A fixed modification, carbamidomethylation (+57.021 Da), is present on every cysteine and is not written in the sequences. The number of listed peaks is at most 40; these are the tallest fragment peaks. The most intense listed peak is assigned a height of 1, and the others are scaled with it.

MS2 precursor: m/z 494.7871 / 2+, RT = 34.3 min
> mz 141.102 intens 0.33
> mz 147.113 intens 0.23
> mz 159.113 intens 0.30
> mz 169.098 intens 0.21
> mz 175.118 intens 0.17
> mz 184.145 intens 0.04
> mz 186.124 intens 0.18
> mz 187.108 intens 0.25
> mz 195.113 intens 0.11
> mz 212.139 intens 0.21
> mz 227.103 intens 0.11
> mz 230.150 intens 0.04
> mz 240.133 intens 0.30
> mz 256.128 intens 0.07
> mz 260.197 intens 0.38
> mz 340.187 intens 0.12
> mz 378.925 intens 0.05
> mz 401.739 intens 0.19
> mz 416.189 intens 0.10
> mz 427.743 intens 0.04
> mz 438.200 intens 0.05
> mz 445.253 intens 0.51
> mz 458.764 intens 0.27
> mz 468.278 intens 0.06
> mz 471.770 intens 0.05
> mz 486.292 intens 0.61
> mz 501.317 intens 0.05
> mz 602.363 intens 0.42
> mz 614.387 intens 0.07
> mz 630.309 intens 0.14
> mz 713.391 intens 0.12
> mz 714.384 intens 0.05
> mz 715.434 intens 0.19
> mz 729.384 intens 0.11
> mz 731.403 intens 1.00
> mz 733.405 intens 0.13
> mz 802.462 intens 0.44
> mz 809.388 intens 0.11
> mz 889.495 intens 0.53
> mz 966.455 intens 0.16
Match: VSSTKPELK
Probability: 0.99
Mods: none; Monoisotopic mass: 987.5601 Da; Mass error: -0.4 ppm; Bond coverage: 7 of 8; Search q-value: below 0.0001; Source protein: DUF1585 domain-containing protein (Bd2532, Q6MK78); Precursor neutral mass: 987.560 Da; Stretches of unproven order: P6-E7
Peak identities: 147.113 y1 +K; 260.197 y2 +L; 486.292 y4 +PE; 614.387 y5 +K; 715.434 y6 +T; 802.462 y7 +S; 401.739 y7++; 889.495 y8 +S; 445.253 y8++; 187.108 b2 +VS; 729.384 b7; 468.278 y4-H2O; 169.098 b2-H2O; 256.128 b3-H2O; 159.113 a2; 212.139 int TK-H2O; 227.103 int PE; 230.150 int TK; 340.187 int PEL

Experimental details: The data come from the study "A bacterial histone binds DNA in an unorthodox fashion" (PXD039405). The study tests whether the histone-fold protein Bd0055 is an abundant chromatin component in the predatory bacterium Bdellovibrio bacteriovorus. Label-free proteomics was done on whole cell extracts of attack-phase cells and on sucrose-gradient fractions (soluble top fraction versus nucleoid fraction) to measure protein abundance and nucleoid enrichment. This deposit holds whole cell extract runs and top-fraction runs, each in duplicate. Conditions of this sample: organism: Bdellovibrio bacteriovorus; material: cells; extract: whole cell extract; method: Q Exactive, HCD, 120 min gradient. Digestion of the proteins employed trypsin. MS2 fragmentation method: HCD.